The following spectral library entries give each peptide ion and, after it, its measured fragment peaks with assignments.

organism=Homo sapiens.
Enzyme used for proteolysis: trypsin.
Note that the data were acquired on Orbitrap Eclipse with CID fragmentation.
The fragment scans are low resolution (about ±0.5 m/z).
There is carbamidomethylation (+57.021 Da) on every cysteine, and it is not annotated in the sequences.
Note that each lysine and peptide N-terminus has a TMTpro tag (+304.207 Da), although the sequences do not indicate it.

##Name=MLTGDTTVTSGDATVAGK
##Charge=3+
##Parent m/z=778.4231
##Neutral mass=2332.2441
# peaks
1224.56|18
1125.51|15
1124.54|66 = b8+ isotope
1123.58|97 = b8+
1090.23|16
1089.26|18
1088.26|16
1025.51|15
1024.55|14
943.07|23
942.15|94 = b17++
933.41|20
923.20|12
914.47|107
913.64|541 = b16++
905.44|23 = b6-H2O+
904.70|69
884.57|14
878.95|31
878.11|101 = b15++
871.03|14
869.96|229
869.09|999 = b15-H2O++
860.46|14
859.75|16
842.89|18
829.49|25
828.60|115 = b14++
820.45|19
819.58|118 = b14-H2O++
766.73|30
761.40|14
760.46|25
756.54|14
750.61|13
742.52|23 = b12++
734.29|16
733.38|14
724.57|21
718.90|14
704.38|17
703.35|41
679.38|22
678.40|60 = y4+
647.49|45
634.43|23
632.33|12
614.33|13
613.00|23 = b9++
580.38|95 = y3+ isotope
579.36|431 = y3+
578.39|21
562.37|14
561.33|26 = y3-H2O+
553.48|23
549.41|15
533.26|13
509.35|77 = y2+ isotope
508.32|423 = y2+
507.27|20
452.33|15 = y1+ isotope
451.32|96 = y1+
436.15|16
389.53|14
$$$$
Match probability: 0.99

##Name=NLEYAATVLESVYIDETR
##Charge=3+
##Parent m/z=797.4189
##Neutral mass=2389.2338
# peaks
1224.60|108 = y10+
1166.61|155 = b8+
1141.45|159
1112.56|79 = y9+ isotope
1111.54|197 = y9+
1108.60|110 = b17++
1058.39|290 = b16++
1011.47|103
1010.57|163
982.51|200 = y8+
971.35|317
970.22|144
936.15|838 = b14++
927.04|244 = b14-H2O++
895.49|174 = y7+ or b5+
879.62|672 = b13++
858.39|103
853.47|560
824.63|99 = b4+
785.64|207
780.25|581
779.33|494
770.73|81
769.38|141
767.40|219
761.56|89
748.57|249 = y13++ or b11++
743.30|81
740.74|112
739.55|664 = b11-H2O++ or y13-H2O++
732.51|80
719.44|108
710.83|774
706.61|114
705.44|248
704.77|599 = b10++
686.28|104
684.36|177
677.65|115
668.30|226
667.41|650
666.59|92
662.47|78 = y11++
649.48|98
641.45|78
640.45|618 = b9++
634.30|84 = y5+ isotope
633.34|289 = y5+
616.77|633
583.95|476
574.87|999
565.41|170
548.36|388
539.23|88
535.32|542
534.36|147
525.84|89
525.24|127
521.21|163 = y4+ isotope
520.19|434 = y4+
518.23|79
452.15|98
451.30|182
405.22|128 = y3+
$$$$
Match probability: 0.99

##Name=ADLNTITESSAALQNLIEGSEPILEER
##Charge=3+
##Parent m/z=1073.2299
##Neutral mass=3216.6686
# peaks
1720.90|93
1719.87|57 = b14+
1592.86|165
1591.82|110 = b13+
1513.71|54
1480.71|65
1479.77|142 = b12+ isotope
1478.78|140 = b12+
1458.81|55
1409.79|65
1408.78|161 = b11+ isotope
1407.73|177 = b11+
1393.87|135
1384.97|63
1337.70|96
1336.89|83 = b23++
1272.66|99
1271.68|77 = y11+
1250.69|80
1249.58|127 = b9+
1232.13|136 = b21++
1223.64|159
1222.93|237
1214.37|85
1213.25|83
1195.69|54
1168.23|116
1167.41|179 = b20++
1163.59|106 = b8+ isotope
1162.63|166 = b8+
1159.61|184 = y10+ isotope
1158.64|306 = y10+
1124.73|58
1123.95|138 = b19++
1096.23|63
1095.37|103 = b18++
1055.63|80
1047.08|74
1043.44|63
1033.65|77 = b7+
1031.61|234
1030.70|638 = b17++
1029.51|361 = y9+
1027.59|57
1022.62|136
1021.77|86 = b17-H2O++
975.16|333
974.25|999 = b16++
972.50|93 = y8+
933.55|192 = b6+ isotope
932.56|259 = b6+
917.70|115 = b15++
915.55|57 = b6-NH3+
886.55|273
885.45|276 = y7+
796.76|93 = b13++
758.42|122
757.42|538 = y6+ isotope
756.44|910 = y6+
740.53|79
739.75|79
695.56|129
546.26|118 = y4+
433.21|74 = y3+
$$$$
Match probability: 0.99

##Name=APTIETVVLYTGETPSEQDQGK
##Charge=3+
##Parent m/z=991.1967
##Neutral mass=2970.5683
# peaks
1780.96|94
1479.75|128 = y11+
1408.89|137
1407.87|120
1391.82|109 = b10+
1294.71|138 = y9+ isotope
1293.67|264 = y9+
1262.53|103
1261.42|178 = b21++
1229.72|91 = b9+ isotope
1228.69|147 = b9+
1194.62|108
1193.62|417 = y8+ isotope
1192.61|999 = y8+
1115.67|135 = b8+
1038.12|88 = b17-H2O++
1016.55|100 = b7+
979.46|170
973.55|394 = b16-H2O++
970.99|341
969.93|484
964.68|311
963.53|842
956.61|191
953.50|89
951.54|91
947.57|144
933.67|91
929.74|97
918.71|90
891.46|152
890.62|903 = b14++
881.73|110 = b14-H2O++
879.52|107 = y5+
878.43|88
876.62|104
869.20|123
867.56|103
863.61|136 = y5-NH3+ isotope
862.47|976 = y5-NH3+
860.48|245
855.65|148
844.45|109
840.12|183 = b13++
834.56|130
831.03|89 = b13-H2O++
796.20|101
791.62|105
766.62|337 = b12-H2O++
748.14|109
747.01|473 = b11++
733.39|191 = y4-H2O+
696.59|441 = b10++
687.50|115 = b4+
676.41|364
647.44|159 = y9++
615.01|566 = b9++
596.87|236 = y8++
558.54|457 = b8++
547.36|169
508.55|202 = y2+
499.83|249
451.31|170 = y1+
434.26|231 = y1-NH3+
$$$$
Match probability: 0.99